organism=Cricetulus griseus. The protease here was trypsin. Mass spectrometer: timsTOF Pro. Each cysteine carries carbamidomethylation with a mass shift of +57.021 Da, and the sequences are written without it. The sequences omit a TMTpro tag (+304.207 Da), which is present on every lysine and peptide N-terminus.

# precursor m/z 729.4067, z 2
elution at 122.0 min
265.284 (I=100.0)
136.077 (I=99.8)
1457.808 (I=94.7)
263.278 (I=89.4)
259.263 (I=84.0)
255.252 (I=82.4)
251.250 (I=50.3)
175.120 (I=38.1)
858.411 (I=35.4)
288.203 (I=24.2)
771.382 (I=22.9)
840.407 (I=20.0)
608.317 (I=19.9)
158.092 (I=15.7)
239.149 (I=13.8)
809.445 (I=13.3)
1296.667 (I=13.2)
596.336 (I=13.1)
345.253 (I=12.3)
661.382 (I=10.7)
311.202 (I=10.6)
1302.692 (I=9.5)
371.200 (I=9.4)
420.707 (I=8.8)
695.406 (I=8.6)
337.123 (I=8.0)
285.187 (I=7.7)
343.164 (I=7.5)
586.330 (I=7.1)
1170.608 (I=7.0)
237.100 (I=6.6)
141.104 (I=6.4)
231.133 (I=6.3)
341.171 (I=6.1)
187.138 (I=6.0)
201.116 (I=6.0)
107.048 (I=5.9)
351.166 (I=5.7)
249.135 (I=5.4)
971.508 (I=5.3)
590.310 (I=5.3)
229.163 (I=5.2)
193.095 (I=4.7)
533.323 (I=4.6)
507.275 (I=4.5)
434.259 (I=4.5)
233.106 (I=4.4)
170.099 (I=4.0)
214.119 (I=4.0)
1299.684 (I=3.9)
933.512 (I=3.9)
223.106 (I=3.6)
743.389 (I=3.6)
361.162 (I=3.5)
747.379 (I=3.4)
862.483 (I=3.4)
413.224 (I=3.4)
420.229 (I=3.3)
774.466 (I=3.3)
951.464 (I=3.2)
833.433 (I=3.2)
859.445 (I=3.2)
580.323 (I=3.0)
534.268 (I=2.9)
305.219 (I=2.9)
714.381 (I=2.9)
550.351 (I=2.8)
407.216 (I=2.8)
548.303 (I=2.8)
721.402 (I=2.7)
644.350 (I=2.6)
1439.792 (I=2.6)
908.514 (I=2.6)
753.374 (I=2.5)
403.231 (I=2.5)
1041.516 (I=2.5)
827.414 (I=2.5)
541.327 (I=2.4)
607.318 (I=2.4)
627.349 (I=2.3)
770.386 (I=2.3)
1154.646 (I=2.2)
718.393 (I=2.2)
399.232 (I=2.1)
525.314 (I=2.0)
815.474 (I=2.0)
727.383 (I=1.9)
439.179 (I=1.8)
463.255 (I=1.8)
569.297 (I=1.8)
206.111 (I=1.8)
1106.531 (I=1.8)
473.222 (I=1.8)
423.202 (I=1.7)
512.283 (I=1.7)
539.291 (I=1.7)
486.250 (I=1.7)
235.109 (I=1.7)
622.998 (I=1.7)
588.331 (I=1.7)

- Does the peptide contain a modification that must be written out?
  Negative.

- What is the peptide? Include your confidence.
  GYAVNVFDIR
Reliability: firm

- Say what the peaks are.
  136.077 (imm Y); 1457.808 (p); 175.120 (y1); 288.203 (y2); 158.092 (y1-NH3); 809.445 (b5); 596.336 (b3); 695.406 (b4); 1170.608 (b8); 933.512 (y8); 862.483 (y7); 908.514 (b6); 403.231 (y3)